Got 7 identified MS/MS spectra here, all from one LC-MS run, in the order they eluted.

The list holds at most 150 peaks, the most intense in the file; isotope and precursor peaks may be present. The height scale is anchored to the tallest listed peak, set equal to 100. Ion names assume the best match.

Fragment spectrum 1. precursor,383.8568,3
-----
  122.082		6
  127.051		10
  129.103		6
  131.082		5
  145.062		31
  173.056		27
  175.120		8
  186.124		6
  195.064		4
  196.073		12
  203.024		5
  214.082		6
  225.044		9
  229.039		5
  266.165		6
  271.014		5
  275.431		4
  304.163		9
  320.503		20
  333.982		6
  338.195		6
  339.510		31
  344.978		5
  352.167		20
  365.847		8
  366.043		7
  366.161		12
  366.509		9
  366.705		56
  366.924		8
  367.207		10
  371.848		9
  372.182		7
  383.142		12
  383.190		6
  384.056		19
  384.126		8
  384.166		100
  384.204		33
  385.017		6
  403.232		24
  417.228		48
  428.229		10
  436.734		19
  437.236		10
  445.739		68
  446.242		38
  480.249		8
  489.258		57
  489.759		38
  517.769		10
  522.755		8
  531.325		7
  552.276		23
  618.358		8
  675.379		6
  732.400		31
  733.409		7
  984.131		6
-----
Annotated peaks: a2+ = 145.062, b2+ = 173.056, y1+ = 175.120, y4++ = 266.165, y2+ = 304.163, y6++ = 338.195, y7++ = 366.705, y7++ isotope = 367.207, y3+ = 403.232, y8++ = 417.228, y9-H2O++ = 436.734, y9-H2O++ isotope = 437.236, y9++ = 445.739, y9++ isotope = 446.242, y10-H2O++ = 480.249, y10++ = 489.258, y10++ isotope = 489.759, y11++ = 517.769, y4+ = 531.325, y5+ = 618.358, y6+ = 675.379, y7+ = 732.400, y7+ isotope = 733.409
Candidate sequences:
1. DGSGTGGSKVER (prob. 99%)
Modified residues: none
Mass error: +5.6 ppm
Matched intensity: 54%
Cleavages seen: 11 of 11
Protein match: Phosphatidylinositol-3,5-bisphosphate 3-phosphatase MTMR14 (MTMR14, Q8NCE2)
Species: Homo sapiens

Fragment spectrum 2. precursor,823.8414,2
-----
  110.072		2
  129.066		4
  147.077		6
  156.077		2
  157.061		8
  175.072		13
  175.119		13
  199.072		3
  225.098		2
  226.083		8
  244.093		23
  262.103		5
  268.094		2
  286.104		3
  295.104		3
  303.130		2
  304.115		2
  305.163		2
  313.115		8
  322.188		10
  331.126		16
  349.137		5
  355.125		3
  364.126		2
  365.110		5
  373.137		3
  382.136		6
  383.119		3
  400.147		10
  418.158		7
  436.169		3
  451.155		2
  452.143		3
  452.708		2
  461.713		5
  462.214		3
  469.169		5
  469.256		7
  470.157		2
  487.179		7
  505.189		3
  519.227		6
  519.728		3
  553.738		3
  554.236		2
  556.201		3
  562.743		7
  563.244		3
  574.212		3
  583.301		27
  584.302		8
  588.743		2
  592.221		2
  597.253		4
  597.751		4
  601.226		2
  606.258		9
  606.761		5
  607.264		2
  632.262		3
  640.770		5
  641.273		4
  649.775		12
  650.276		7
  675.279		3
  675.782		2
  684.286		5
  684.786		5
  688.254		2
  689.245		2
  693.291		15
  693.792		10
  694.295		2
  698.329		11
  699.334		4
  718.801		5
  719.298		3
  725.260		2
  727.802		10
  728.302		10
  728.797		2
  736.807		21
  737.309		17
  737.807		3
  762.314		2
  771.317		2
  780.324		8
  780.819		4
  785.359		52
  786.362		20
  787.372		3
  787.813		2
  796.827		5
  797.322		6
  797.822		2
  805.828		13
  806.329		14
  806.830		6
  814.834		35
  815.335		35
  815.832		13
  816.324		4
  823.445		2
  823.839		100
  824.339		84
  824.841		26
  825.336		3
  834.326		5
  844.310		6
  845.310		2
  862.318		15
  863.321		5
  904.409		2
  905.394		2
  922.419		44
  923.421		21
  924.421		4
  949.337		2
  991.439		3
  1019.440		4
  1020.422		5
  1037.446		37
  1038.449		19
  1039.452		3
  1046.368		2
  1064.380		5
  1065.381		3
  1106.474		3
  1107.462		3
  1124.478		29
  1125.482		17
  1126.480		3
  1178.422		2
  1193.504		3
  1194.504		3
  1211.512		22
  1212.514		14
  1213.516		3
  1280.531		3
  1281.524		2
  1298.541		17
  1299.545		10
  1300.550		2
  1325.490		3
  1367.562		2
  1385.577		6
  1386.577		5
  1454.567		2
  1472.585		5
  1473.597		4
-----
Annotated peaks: H immonium = 110.072, a2+ = 147.077, b2-H2O+ = 157.061, b2+ = 175.072, y1+ = 175.119, internal HS = 225.098, b3-H2O+ = 244.093, b3+ = 262.103, y2-NH3+ = 305.163, y2+ = 322.188, b4-H2O+ = 331.126, b4+ = 349.137, b5-H2O+ = 418.158, b5+ = 436.169, y7-H2O++ = 452.708, y7++ = 461.713, y7++ isotope = 462.214, y3+ = 469.256, b6-H2O+ = 505.189, y8++ = 519.227, y8++ isotope = 519.728, y9-H2O++ = 553.738, y9-H2O++ isotope = 554.236, y9++ = 562.743, y9++ isotope = 563.244, y4+ = 583.301, y4+ isotope = 584.302, b7-H2O+ = 592.221, y10-H2O++ = 597.253, y10-H2O++ isotope = 597.751, y10++ = 606.258, y10++ isotope = 606.761, y10++ 2nd isotope = 607.264, y11-H2O++ = 640.770, y11-H2O++ isotope = 641.273, y11++ = 649.775, y11++ isotope = 650.276, y12-H2O++ = 684.286, y12-H2O++ isotope = 684.786, y12++ = 693.291, y12++ isotope = 693.792, y12++ 2nd isotope = 694.295, y5+ = 698.329, y5+ isotope = 699.334, b8+ = 725.260, y13-H2O++ = 727.802, y13-H2O++ isotope = 728.302, y13++ = 736.807, y13++ isotope = 737.309, y13++ 2nd isotope = 737.807, y14-H2O++ = 771.317, y14++ = 780.324, y14++ isotope = 780.819, y6+ = 785.359, y6+ isotope = 786.362, y6+ 2nd isotope = 787.372, p-H2O++ = 814.834, p-H2O++ isotope = 815.335, p-H2O++ 2nd isotope = 815.832, p++ = 823.839, p++ isotope = 824.339, p++ 2nd isotope = 824.841, p++ 3rd isotope = 825.336, a9+ = 834.326, b9-H2O+ = 844.310, b9-H2O+ isotope = 845.310, b9+ = 862.318, b9+ isotope = 863.321, y7-H2O+ = 904.409, y7-NH3+ = 905.394, y7+ = 922.419, y7+ isotope = 923.421, y7+ 2nd isotope = 924.421, y8-H2O+ = 1019.440, y8-NH3+ = 1020.422, y8+ = 1037.446, y8+ isotope = 1038.449, y8+ 2nd isotope = 1039.452, b11-H2O+ = 1046.368, b11+ = 1064.380, b11+ isotope = 1065.381, y9-H2O+ = 1106.474, y9-NH3+ = 1107.462, y9+ = 1124.478, y9+ isotope = 1125.482, y9+ 2nd isotope = 1126.480, b12+ = 1178.422, y10-H2O+ = 1193.504, y10-H2O+ isotope = 1194.504, y10+ = 1211.512, y10+ isotope = 1212.514, y10+ 2nd isotope = 1213.516, y11-H2O+ = 1280.531, y11-H2O+ isotope = 1281.524, y11+ = 1298.541, y11+ isotope = 1299.545, y11+ 2nd isotope = 1300.550, b13+ = 1325.490, y12-H2O+ = 1367.562, y12+ = 1385.577, y12+ isotope = 1386.577
Candidate sequences:
1. SSSSSSSN[Deamidated]HSDNFFR (prob. 99%)
Modified residues: deamidation on N8
Mass error: +4.7 ppm
Matched intensity: 85%
Cleavages seen: 14 of 14
Protein match: Phosphatidylinositol-3,5-bisphosphate 3-phosphatase MTMR14 (MTMR14, Q8NCE2)
Species: Homo sapiens

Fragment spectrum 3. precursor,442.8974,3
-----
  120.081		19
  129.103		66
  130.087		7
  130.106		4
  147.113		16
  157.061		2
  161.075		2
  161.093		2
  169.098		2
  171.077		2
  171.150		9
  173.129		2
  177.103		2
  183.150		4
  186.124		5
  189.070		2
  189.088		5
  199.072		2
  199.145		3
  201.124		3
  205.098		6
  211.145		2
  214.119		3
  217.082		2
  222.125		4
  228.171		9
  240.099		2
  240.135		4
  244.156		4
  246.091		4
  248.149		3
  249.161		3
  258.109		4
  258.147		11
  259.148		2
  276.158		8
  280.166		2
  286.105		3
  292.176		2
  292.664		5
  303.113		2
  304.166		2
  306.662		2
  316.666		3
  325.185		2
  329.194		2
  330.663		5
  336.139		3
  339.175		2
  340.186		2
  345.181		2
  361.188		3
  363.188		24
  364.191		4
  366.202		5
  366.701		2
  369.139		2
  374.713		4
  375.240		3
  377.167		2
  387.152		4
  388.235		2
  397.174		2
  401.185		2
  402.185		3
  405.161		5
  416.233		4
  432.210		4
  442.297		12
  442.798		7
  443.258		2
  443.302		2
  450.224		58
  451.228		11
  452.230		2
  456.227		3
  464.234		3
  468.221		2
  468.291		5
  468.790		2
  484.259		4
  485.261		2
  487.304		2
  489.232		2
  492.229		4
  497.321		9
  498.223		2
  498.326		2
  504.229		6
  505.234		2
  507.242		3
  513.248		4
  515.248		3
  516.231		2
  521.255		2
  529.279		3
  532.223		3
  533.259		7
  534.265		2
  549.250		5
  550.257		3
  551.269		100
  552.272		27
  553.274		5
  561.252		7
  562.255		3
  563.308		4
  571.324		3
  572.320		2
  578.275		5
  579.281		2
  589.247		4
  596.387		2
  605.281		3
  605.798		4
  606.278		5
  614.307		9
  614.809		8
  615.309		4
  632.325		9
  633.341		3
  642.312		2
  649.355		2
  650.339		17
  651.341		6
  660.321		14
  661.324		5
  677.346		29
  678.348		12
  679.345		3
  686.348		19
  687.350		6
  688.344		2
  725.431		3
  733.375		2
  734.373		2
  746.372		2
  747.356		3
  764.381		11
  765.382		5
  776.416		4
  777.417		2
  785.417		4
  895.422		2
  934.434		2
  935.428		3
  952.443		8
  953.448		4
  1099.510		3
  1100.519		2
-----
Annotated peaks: F immonium = 120.081, y1-H2O+ = 129.103, y1-NH3+ = 130.087, y1-H2O+ isotope = 130.106, y1+ = 147.113, internal GM-CO = 161.075, internal TS-CO = 161.093, internal TS-H2O = 171.077, internal VT-CO = 173.129, internal FG-CO = 177.103, internal NV-CO = 186.124, internal GM = 189.070, internal TS = 189.088, internal SE-H2O = 199.072, internal VT = 201.124, internal FG = 205.098, b2-NH3+ = 211.145, internal NV = 214.119, internal SE = 217.082, b2+ = 228.171, internal MN = 246.091, y2-H2O+ = 258.147, y2-H2O+ isotope = 259.148, y2+ = 276.158, internal GMN = 303.113, y6-H2O++ = 316.666, b6-NH3++ = 330.663, internal FGM = 336.139, b6++ = 339.175, y3-H2O+ = 345.181, y3+ = 363.188, y3+ isotope = 364.191, b3+ = 375.240, internal GMNV = 402.185, internal TSSE = 405.161, y4-H2O+ = 432.210, y4+ = 450.224, y4+ isotope = 451.228, y4+ 2nd isotope = 452.230, internal KFGM = 464.234, y5-H2O+ = 533.259, y5-H2O+ isotope = 534.265, y5+ = 551.269, y5+ isotope = 552.272, y5+ 2nd isotope = 553.274, b5+ = 563.308, y11-NH3++ = 605.798, y11++ = 614.307, y11++ isotope = 614.809, y11++ 2nd isotope = 615.309, y6-H2O+ = 632.325, a6+ = 649.355, y6+ = 650.339, y6+ isotope = 651.341, b6-NH3+ = 660.321, b6-NH3+ isotope = 661.324, b6+ = 677.346, b6+ isotope = 678.348, b6+ 2nd isotope = 679.345, y7-H2O+ = 746.372, y7-NH3+ = 747.356, y7+ = 764.381, y7+ isotope = 765.382, b7+ = 776.416, b7+ isotope = 777.417, y8+ = 895.422, y9-H2O+ = 934.434, y9+ = 952.443, y9+ isotope = 953.448, y10+ = 1099.510, y10+ isotope = 1100.519
Candidate sequences:
1. VKFGMNVTSSEK (prob. 99%)
Modified residues: none
Mass error: +4.1 ppm
Matched intensity: 70%
Cleavages seen: 11 of 11
Protein match: Phosphatidylinositol-3,5-bisphosphate 3-phosphatase MTMR14 (MTMR14, Q8NCE2)
Species: Homo sapiens

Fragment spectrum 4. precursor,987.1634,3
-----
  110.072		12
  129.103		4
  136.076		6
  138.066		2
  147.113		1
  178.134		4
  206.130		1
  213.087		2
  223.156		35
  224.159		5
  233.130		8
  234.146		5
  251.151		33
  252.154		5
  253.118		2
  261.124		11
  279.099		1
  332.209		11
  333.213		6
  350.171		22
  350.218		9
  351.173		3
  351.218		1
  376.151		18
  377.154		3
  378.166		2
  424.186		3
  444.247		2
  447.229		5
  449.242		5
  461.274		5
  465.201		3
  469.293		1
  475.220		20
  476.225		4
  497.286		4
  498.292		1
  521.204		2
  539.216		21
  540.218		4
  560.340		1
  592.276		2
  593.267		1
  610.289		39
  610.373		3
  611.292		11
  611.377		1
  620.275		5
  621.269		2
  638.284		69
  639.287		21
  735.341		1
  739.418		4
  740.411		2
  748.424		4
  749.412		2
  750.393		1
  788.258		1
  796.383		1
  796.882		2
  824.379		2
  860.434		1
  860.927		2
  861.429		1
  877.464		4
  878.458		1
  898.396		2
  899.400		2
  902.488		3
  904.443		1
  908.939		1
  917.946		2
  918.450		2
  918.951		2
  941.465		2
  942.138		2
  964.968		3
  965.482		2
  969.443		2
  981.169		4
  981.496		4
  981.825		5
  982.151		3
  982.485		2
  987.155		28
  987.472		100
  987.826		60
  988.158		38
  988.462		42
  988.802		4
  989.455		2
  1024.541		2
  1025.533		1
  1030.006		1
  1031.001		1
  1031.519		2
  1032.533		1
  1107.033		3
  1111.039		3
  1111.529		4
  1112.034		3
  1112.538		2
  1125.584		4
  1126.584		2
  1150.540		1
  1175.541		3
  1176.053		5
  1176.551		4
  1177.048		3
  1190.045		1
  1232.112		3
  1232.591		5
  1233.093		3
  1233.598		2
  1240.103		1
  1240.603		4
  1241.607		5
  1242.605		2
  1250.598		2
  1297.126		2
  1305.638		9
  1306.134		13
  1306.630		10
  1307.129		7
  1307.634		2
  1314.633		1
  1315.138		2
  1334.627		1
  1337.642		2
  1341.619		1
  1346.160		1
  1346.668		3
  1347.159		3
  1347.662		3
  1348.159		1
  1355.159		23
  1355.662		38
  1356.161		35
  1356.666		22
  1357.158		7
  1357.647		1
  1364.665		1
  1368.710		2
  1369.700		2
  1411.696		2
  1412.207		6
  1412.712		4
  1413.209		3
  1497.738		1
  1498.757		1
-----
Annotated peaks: H immonium = 110.072, y1-H2O+ = 129.103, Y immonium = 136.076, y1+ = 147.113, a2+ = 223.156, a2+ isotope = 224.159, y2+ = 234.146, b2+ = 251.151, b2+ isotope = 252.154, b3-H2O+ = 332.209, b3+ = 350.218, internal TFE = 378.166, y4-NH3+ = 444.247, y4+ = 461.274, internal TFES = 465.201, a4+ = 469.293, b4+ = 497.286, b4+ isotope = 498.292, y5+ = 560.340, b5+ = 610.373, b5+ isotope = 611.377, b6+ = 739.418, y7+ = 748.424, b13++ = 796.383, b13++ isotope = 796.882, b14++ = 860.434, y8+ = 877.464, b7+ = 902.488, b15-H2O++ = 908.939, b15++ = 917.946, b15++ isotope = 918.450, b15++ 2nd isotope = 918.951, y17++ = 964.968, p-H2O+++ = 981.169, p-H2O+++ isotope = 981.496, p-H2O+++ 2nd isotope = 981.825, p-H2O+++ 3rd isotope = 982.151, p+++ = 987.155, y9+ = 1024.541, b8+ = 1031.519, y19++ = 1111.039, y10+ = 1125.584, y10+ isotope = 1126.584, y20++ = 1175.541, y21++ = 1232.112, y11+ = 1240.603, b21-NH3++ = 1241.607, y22-NH3++ = 1297.126, y22++ = 1305.638, y22++ isotope = 1306.134, a11+ = 1306.630, a11+ isotope = 1307.634, b11+ = 1334.627, y23-H2O++ = 1346.160, y23-NH3++ = 1346.668, y23-NH3++ isotope = 1347.159, y23-NH3++ 2nd isotope = 1347.662, y23-NH3++ 3rd isotope = 1348.159, y23++ = 1355.159, y23++ isotope = 1355.662, y23++ 2nd isotope = 1356.161, y23++ 3rd isotope = 1356.666, y12+ = 1368.710, y24++ = 1411.696, y24++ isotope = 1412.207, y24++ 2nd isotope = 1412.712, y24++ 3rd isotope = 1413.209, y13+ = 1497.738
Candidate sequences:
1. HIVFLEYESSEKEKDTFESTVQVSK (prob. 99%)
Modified residues: none
Mass error: +6.3 ppm
Matched intensity: 40%
Cleavages seen: 20 of 24
Protein match: Phosphatidylinositol-3,5-bisphosphate 3-phosphatase MTMR14 (MTMR14, Q8NCE2)
Species: Homo sapiens

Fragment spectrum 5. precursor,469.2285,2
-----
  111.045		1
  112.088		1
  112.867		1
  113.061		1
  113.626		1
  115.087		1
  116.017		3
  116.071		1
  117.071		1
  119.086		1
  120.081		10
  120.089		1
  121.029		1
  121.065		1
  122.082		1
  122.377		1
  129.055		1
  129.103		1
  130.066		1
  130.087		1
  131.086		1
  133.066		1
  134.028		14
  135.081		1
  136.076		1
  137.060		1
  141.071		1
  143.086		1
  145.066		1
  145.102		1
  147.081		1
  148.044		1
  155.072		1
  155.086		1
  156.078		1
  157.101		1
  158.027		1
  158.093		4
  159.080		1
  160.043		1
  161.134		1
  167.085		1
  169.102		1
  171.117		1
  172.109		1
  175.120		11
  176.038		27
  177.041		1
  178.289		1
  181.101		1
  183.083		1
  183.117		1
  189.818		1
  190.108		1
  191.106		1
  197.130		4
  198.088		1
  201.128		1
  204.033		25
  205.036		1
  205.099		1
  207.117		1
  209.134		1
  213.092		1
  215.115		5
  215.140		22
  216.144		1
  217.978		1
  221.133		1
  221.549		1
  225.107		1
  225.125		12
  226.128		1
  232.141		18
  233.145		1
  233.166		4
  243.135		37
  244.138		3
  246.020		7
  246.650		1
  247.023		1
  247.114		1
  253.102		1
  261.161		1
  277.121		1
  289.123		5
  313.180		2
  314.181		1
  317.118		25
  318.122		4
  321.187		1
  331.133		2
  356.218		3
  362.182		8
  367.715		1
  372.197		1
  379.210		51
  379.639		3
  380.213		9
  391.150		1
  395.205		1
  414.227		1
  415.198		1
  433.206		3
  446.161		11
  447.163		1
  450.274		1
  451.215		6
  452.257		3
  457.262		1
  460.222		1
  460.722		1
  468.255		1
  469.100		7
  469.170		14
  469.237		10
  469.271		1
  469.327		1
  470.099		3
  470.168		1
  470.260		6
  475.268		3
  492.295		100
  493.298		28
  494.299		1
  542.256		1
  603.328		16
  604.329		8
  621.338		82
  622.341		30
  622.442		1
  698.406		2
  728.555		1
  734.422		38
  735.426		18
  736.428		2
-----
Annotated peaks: R-NH3 immonium = 112.088, F immonium = 120.081, y1-NH3+ = 158.093, y1+ = 175.120, internal FG = 205.099, y2-NH3+ = 215.115, internal LE-CO = 215.140, internal LE-CO isotope = 216.144, internal LE-H2O = 225.125, internal LE-H2O isotope = 226.128, y2+ = 232.141, y2+ isotope = 233.145, internal LF-CO = 233.166, internal LE = 243.135, internal LE isotope = 244.138, y4++ = 246.650, internal LF = 261.161, internal LEL = 356.218, y3-NH3+ = 362.182, y6++ = 367.715, y3+ = 379.210, y3+ isotope = 380.213, p-NH3++ = 460.722, p++ = 469.237, y4-NH3+ = 475.268, y4+ = 492.295, y4+ isotope = 493.298, y4+ 2nd isotope = 494.299, y5-H2O+ = 603.328, y5-H2O+ isotope = 604.329, y5+ = 621.338, y5+ isotope = 622.341, y6+ = 734.422, y6+ isotope = 735.426, y6+ 2nd isotope = 736.428
Candidate sequences:
1. [Carbamyl]-C[Carbamidomethyl]LELFGR (prob. 90%)
Modified residues: carbamylation on the N-terminus and carbamidomethylation on C1
Mass error: -6.7 ppm
Matched intensity: 70%
Cleavages seen: 6 of 6
Protein match: Phosphatidylinositol-3,5-bisphosphate 3-phosphatase MTMR14 (MTMR14, Q8NCE2)
Species: Homo sapiens

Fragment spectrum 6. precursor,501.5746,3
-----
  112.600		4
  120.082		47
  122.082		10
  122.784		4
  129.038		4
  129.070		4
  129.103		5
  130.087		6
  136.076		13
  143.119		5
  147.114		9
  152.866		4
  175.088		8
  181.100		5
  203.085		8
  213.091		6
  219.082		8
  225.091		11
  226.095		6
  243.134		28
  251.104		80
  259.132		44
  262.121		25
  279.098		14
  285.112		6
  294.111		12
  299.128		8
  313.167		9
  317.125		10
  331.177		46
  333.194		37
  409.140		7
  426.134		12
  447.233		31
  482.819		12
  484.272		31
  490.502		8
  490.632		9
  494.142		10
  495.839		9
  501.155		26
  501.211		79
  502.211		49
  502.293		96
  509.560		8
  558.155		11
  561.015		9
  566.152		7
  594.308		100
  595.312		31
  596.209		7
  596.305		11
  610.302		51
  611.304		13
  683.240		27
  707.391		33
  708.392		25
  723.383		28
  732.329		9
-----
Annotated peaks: F immonium = 120.082, y1-H2O+ = 129.103, y1-NH3+ = 130.087, Y immonium = 136.076, y1+ = 147.114, internal M[Oxidation]A = 219.082, a2+ = 251.104, internal FN = 262.121, b2+ = 279.098, y2+ = 333.194, b3+ = 426.134, y3+ = 447.233, y4+ = 594.308, y4+ isotope = 595.312, b6+ = 683.240, y5+ = 707.391, y5+ isotope = 708.392, b7-CH4SO+ = 732.329
Candidate sequences:
1. DYM[Oxidation]AEGLIFNWK (prob. 99%)
Modified residues: oxidation on M3
Mass error: +7.2 ppm
Matched intensity: 41%
Cleavages seen: 8 of 11
Protein match: Phosphatidylinositol-3,5-bisphosphate 3-phosphatase MTMR14 (MTMR14, Q8NCE2)
Species: Homo sapiens

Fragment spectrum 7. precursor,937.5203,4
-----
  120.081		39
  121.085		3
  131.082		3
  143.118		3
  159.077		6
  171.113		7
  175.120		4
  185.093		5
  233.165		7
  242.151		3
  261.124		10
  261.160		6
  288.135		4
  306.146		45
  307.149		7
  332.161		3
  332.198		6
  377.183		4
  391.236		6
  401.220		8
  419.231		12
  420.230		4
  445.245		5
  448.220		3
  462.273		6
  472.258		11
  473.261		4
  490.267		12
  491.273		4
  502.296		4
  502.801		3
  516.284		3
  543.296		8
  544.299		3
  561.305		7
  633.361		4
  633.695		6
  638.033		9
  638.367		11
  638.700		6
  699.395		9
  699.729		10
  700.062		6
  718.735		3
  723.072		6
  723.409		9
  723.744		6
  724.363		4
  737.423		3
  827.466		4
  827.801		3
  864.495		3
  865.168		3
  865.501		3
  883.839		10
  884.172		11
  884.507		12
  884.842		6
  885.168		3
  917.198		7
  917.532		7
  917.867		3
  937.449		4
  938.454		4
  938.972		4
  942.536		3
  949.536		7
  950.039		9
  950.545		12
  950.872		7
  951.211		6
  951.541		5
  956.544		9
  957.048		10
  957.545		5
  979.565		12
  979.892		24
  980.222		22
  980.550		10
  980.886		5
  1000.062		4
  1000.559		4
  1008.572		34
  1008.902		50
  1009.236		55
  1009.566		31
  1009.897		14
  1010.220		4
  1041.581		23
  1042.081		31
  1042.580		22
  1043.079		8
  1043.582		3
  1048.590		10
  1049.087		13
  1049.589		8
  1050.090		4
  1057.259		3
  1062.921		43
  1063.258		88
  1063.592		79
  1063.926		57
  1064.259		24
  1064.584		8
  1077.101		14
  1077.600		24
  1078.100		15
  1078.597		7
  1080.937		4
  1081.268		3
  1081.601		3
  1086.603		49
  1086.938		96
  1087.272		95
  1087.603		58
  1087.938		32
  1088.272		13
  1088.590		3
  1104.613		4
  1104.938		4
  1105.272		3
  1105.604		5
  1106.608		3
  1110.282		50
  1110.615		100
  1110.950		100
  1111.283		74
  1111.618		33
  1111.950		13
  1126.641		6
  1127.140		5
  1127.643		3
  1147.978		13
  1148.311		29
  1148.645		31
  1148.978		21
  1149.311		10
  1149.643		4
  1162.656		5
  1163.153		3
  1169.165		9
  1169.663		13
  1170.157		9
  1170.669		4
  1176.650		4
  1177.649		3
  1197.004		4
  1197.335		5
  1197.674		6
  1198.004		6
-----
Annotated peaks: F immonium = 120.081, F immonium isotope = 121.085, a2+ = 131.082, internal GL-CO = 143.118, b2+ = 159.077, internal GL = 171.113, y1+ = 175.120, internal PS = 185.093, internal FL-CO = 233.165, internal AVA = 242.151, internal FL = 261.160, b3-H2O+ = 288.135, b3+ = 306.146, b3+ isotope = 307.149, internal AFL = 332.198, a4+ = 391.236, b4-H2O+ = 401.220, b4+ = 419.231, b4+ isotope = 420.230, a5+ = 462.273, b5-H2O+ = 472.258, b5-H2O+ isotope = 473.261, b5+ = 490.267, b5+ isotope = 491.273, y9++ = 502.296, y9++ isotope = 502.801, b6-H2O+ = 543.296, b6-H2O+ isotope = 544.299, b6+ = 561.305, y19+++ = 633.361, y19+++ isotope = 633.695, b7+ = 724.363, y27+++ = 883.839, y27+++ isotope = 884.172, y27+++ 2nd isotope = 884.507, y27+++ 3rd isotope = 884.842, y19++ = 949.536, y19++ isotope = 950.039, y29+++ = 950.545, y29+++ isotope = 950.872, y29+++ 2nd isotope = 951.211, y29+++ 3rd isotope = 951.541, y30+++ = 979.565, y30+++ isotope = 979.892, y30+++ 2nd isotope = 980.222, y30+++ 3rd isotope = 980.550, y31+++ = 1008.572, y31+++ isotope = 1008.902, y31+++ 2nd isotope = 1009.236, y31+++ 3rd isotope = 1009.566, y21++ = 1041.581, y21++ isotope = 1042.081, y21++ 2nd isotope = 1042.580, y21++ 3rd isotope = 1043.079, y32+++ = 1062.921, y32+++ isotope = 1063.258, y32+++ 2nd isotope = 1063.592, y32+++ 3rd isotope = 1063.926, y22++ = 1077.101, y22++ isotope = 1077.600, y22++ 2nd isotope = 1078.100, y22++ 3rd isotope = 1078.597, y33+++ = 1086.603, y33+++ isotope = 1086.938, y33+++ 2nd isotope = 1087.272, y33+++ 3rd isotope = 1087.603, y34+++ = 1110.282, y34+++ isotope = 1110.615, y34+++ 2nd isotope = 1110.950, y34+++ 3rd isotope = 1111.283, y23++ = 1126.641, y23++ isotope = 1127.140, y23++ 2nd isotope = 1127.643, y35+++ = 1147.978, y35+++ isotope = 1148.311, y35+++ 2nd isotope = 1148.645, y35+++ 3rd isotope = 1148.978, y36+++ = 1197.004, y36+++ isotope = 1197.335, y36+++ 2nd isotope = 1197.674, y36+++ 3rd isotope = 1198.004
Candidate sequences:
1. SAFLAAYSSTVGLRAVAPSPSGAIGGLLEQFARGVGLR (prob. 99%)
Modified residues: none
Mass error: +6.8 ppm
Matched intensity: 79%
Cleavages seen: 15 of 37
Protein match: Phosphatidylinositol-3,5-bisphosphate 3-phosphatase MTMR14 (MTMR14, Q8NCE2)
Species: Homo sapiens

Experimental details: Derived from Homo sapiens. The proteins underwent trypsin digestion. Note that fragmentation was by HCD.